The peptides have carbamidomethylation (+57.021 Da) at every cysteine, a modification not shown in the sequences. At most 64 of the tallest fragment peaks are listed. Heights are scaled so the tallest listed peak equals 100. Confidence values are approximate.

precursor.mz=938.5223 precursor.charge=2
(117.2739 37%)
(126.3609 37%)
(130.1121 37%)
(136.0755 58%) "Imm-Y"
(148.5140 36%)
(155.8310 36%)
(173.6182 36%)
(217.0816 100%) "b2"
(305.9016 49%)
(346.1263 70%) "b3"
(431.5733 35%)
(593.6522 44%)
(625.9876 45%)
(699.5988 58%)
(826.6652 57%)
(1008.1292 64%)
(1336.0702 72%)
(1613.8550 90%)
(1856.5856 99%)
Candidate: TDEINLDYILALILEK
Chance of being right: 0.60
Other contenders: another sequence or form - 0.40
Observed mass: 1875.030 Da

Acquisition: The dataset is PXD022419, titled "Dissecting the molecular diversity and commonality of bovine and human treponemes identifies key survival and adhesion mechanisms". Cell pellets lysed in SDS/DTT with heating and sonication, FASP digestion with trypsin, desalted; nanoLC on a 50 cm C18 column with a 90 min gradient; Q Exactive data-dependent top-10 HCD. The proteins had been digested by trypsin. The mass spectrometer used for acquisition was Q Exactive.